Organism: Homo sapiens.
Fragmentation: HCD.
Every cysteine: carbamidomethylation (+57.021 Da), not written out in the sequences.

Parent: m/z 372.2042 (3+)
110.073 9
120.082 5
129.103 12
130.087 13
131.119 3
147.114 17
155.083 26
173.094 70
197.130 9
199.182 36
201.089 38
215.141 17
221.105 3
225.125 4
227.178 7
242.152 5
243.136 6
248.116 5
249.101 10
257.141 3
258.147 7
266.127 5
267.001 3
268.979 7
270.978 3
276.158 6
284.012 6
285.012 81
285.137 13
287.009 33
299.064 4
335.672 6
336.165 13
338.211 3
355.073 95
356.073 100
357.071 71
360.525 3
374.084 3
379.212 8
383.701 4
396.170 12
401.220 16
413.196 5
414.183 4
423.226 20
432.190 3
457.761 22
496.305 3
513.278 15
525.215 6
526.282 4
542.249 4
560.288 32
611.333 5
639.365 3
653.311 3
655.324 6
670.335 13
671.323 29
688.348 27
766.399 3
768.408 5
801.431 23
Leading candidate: AELLQHFEK (99%)
Precursor error: +8.0 ppm; Matched intensity: 41%; Protein: Protein VAC14 homolog (VAC14, Q08AM6); Protein positions: 749-757; Organism: Homo sapiens
Peak assignments:
y1	147.114
y2	276.158
y3	423.226
y4	560.288
y5	688.348
y6	801.431
y6++	401.220
y7++	457.761
b2	201.089
y1-H2O	129.103
y1-NH3	130.087
y2-H2O	258.147
y5-H2O	670.335
y5-NH3	671.323
y5-H2O++	335.672
y5-NH3++	336.165
y8-H2O++	513.278
a2	173.094
internal LQH	379.212
internal HFE-H2O	396.170
internal QHF	413.196
internal HFE	414.183
internal LQHF	526.282
imm H	110.073
imm F	120.082